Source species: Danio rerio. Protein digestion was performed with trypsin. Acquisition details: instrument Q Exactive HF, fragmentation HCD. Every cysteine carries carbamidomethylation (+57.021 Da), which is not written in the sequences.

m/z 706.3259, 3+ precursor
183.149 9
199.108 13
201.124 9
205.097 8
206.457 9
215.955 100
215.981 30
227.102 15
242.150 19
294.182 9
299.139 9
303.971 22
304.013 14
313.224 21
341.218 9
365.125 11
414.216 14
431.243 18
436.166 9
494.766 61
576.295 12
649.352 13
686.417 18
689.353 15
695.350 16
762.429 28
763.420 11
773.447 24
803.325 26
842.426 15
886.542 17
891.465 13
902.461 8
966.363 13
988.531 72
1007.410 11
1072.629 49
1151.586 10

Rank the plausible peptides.
FGCFQYYYPELAFHFK (prob. 0.99)

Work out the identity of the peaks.
988.531 (y8+) | 494.766 (y8++) | 762.429 (y6+) | 803.325 (b6+) | 431.243 (y3+) | 695.350 (int. PELAFH) | 414.216 (y3-NH3+) | 966.363 (b7+) | 649.352 (y5+) | 891.465 (y7+) | 576.295 (y9++) | 365.125 (b3+) | 1151.586 (y9+) | 294.182 (y2+) | 436.166 (int. CFQ) | 205.097 (b2+)

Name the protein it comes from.
Protein XRP2 (rp2, F1QC45), residues 170 to 185.

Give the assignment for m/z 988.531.
Peak at m/z 988.531, assigned y8+: the last 8 residues (PELAFHFK), charge 1+.

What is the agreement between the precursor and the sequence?
Computed m/z 706.3257, giving +0.3 ppm error.

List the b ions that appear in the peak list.
b2, b3, b6 and b7.